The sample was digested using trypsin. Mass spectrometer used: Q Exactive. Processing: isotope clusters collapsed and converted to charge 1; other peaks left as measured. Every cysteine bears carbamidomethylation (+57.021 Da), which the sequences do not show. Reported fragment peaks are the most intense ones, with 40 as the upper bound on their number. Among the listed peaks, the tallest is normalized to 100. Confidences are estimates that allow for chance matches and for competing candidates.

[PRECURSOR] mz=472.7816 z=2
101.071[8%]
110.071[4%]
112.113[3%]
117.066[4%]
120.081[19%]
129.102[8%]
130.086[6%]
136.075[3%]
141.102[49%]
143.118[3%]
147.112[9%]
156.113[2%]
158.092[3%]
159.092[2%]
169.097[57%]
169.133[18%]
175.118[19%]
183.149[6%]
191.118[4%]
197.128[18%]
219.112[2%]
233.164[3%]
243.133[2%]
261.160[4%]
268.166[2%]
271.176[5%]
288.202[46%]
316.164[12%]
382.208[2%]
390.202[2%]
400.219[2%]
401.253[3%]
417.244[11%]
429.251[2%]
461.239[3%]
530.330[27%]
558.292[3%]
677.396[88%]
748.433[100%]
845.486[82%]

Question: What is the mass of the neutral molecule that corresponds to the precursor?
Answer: 943.549 Da [(m/z − 1.00728) × 2].

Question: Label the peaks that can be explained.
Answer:
y6	748.433
y5	677.396
y7	845.486
int(PA)	169.097
int(PA-CO)	141.102
y2	288.202
y4	530.330
y1	175.118
Imm-F	120.081
b2	197.128
a2	169.133
int(PAF)	316.164
y3	417.244
y2-NH3	271.176
int(FL)	261.160
int(AF-CO)	191.118
int(FL-CO)	233.164
y1-NH3	158.092
int(AFLE)	461.239
int(PAFLE)	558.292
int(FLE)	390.202
int(AF)	219.112
int(LE)	243.133
int(PAFL)	429.251
b3	268.166
y3-NH3	400.219

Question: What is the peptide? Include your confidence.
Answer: VPAFLEIR - 99%